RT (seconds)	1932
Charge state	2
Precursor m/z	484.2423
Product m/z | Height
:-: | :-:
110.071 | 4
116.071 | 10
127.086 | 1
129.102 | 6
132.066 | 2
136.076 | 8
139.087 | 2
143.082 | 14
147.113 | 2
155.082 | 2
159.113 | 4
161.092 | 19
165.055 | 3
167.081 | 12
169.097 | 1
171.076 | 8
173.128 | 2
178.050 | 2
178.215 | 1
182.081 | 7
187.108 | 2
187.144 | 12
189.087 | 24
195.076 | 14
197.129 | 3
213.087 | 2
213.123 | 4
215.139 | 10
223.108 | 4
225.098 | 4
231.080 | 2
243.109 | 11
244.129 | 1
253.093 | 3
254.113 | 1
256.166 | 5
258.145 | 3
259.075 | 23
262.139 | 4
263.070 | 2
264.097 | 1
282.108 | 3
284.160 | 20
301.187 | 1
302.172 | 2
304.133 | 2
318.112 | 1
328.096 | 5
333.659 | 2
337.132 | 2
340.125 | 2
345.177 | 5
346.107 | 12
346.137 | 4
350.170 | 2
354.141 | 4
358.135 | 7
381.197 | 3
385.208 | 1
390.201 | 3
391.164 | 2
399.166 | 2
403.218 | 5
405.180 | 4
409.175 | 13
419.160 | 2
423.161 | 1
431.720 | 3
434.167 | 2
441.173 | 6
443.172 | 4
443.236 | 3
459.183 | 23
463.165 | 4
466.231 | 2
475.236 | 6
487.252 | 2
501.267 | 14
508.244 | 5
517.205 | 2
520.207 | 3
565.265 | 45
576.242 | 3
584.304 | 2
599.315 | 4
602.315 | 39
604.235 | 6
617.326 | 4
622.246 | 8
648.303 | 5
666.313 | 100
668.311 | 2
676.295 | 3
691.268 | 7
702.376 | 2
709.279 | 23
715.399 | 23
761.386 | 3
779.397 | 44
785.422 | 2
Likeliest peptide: STITGVM[Oxidation]DK (very strong, 99%)
Modified residues: oxidation on M7; Monoisotopic mass: 966.4692 Da; Precursor error: +0.9 ppm; Explained intensity: 58%; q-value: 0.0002; Source protein: Perilipin-2 (PLIN2, Q99541); Protein's organism: Homo sapiens; Residues the ladder does not order: S1-T2
Ions assigned: 147.113 [y_1+ +K], 262.139 [y_2+ +D], 409.175 [y_3+ +M[Oxidation]], 508.244 [y_4+ +V], 565.265 [y_5+ +G], 666.313 [y_6+ +T], 333.659 [y_6++], 779.397 [y_7+ +I], 390.201 [y_7++], 189.087 [b_2+ +ST], 302.172 [b_3+ +I], 403.218 [b_4+ +T], 129.102 [y_1-H2O+], 244.129 [y_2-H2O+], 345.177 [y_3-CH4SO+], 391.164 [y_3-H2O+], 501.267 [y_5-CH4SO+], 602.315 [y_6-CH4SO+], 648.303 [y_6-H2O+], 715.399 [y_7-CH4SO+], 761.386 [y_7-H2O+], 381.197 [y_7-H2O++], 431.720 [y_8-H2O++], 171.076 [b_2-H2O+], 284.160 [b_3-H2O+], 385.208 [b_4-H2O+], 161.092 [a_2+], 475.236 [precursor-H2O++], 187.144 [int(TI-CO)], 197.129 [int(TI-H2O)], 215.139 [int(TI)], 258.145 [int(TGV)], 263.070 [int(M[Oxidation]D)], 304.133 [int(GVM[Oxidation])], 405.180 [int(TGVM[Oxidation])], 419.160 [int(GVM[Oxidation]D)]

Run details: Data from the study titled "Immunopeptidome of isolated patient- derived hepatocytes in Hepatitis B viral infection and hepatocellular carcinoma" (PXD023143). Organism: Homo sapiens. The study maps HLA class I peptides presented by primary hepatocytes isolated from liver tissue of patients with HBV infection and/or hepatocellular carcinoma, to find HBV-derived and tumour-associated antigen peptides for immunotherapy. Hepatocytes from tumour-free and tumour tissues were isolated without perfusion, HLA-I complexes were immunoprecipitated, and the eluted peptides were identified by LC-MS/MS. Recorded for this sample: extract: HLA-I bound peptides (immunoprecipitation). The workflow contained no protease digestion step. Recorded with HCD fragmentation (instrument: Orbitrap Fusion Lumos).